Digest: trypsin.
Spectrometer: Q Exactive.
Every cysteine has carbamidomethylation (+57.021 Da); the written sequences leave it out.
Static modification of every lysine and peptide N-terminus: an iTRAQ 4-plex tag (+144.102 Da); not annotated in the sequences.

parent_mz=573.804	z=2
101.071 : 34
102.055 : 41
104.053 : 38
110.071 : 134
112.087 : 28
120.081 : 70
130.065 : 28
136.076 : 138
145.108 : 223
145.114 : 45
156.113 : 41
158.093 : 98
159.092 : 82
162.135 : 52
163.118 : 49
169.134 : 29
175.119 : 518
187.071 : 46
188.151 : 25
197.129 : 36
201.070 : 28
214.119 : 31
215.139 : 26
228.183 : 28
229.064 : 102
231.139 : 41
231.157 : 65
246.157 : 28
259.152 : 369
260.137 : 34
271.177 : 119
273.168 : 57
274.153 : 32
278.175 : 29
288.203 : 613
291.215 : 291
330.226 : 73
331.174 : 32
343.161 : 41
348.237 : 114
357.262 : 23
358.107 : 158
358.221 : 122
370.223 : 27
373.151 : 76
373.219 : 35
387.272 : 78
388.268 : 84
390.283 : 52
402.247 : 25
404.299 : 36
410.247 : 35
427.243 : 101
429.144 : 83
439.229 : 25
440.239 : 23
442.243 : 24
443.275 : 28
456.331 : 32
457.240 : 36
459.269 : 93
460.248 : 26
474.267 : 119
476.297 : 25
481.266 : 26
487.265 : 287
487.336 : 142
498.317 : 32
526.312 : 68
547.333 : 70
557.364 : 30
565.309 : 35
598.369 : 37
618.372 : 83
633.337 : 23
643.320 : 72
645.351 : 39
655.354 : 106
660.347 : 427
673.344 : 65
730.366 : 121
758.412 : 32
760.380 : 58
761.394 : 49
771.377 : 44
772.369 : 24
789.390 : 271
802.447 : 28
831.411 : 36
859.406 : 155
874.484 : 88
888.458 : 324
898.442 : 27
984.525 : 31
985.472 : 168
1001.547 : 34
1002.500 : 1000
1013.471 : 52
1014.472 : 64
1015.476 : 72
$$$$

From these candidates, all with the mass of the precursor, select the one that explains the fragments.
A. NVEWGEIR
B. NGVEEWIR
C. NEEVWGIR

The answer is A.

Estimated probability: 99%
Annotation: y1 +R 175.119, y2 +I 288.203, y4 +GE 474.267, y5 +W 660.347, y6 +E 789.390, y7 +V 888.458, b1 +N 259.152, b2 +V 358.221, b3 +E 487.265, b4 +W 673.344, b5 +G 730.366, b6 +E 859.406, y1-NH3 158.093, y2-NH3 271.177, y4-NH3 457.240, y5-NH3 643.320, y6-H2O 771.377, y6-NH3 772.369, a1 231.157, a2 330.226, a3 459.269, a4 645.351, a6 831.411, GE internal 187.071, EWG internal 373.151, imm. E 102.055, imm. R-NH3 112.087, imm. W 159.092, whole tag 145.108